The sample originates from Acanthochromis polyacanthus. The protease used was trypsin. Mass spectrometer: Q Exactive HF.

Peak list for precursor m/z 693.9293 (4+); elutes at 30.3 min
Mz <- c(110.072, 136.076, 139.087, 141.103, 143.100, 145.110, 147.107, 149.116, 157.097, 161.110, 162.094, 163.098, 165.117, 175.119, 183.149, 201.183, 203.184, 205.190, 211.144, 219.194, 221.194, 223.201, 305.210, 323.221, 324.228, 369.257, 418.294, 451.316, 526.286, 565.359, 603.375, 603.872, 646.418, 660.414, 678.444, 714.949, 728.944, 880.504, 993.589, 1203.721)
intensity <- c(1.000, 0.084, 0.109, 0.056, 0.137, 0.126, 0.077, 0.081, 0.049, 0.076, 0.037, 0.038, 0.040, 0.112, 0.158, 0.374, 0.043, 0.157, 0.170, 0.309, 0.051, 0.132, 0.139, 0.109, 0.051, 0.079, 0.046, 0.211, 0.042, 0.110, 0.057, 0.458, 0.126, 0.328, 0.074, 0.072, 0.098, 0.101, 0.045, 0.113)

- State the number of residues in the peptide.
  It has 18 residues.

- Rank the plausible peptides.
  [+304.2054]-K[+304.2054]AGGLGNIHIPLLSDLNK[+304.2054]
Match probability: 99%

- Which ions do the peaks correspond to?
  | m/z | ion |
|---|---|
| 110.072 | immonium H |
| 183.149 | int IP-CO |
| 211.144 | int IP |
| 305.210 | cleaved tag |
| 324.228 | int IPL |
| 369.257 | b1(2+) |
| 451.316 | y1 |
| 526.286 | int PLLSD |
| 565.359 | y2 |
| 603.872 | b7(2+) |
| 660.414 | b8(2+) |
| 678.444 | y3 |
| 728.944 | b9(2+) |
| 880.504 | y5 |
| 993.589 | y6 |
| 1203.721 | y8 |

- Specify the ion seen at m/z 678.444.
  Peak m/z 678.444 -> y3: the last 3 residues (LNK), charge 1+.

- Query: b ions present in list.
  b1, b7, b8 and b9.

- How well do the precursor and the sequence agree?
  The theoretical value, m/z 693.9270, yields a relative error of +3.3 ppm.

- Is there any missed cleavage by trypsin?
  The count is 1, after K1.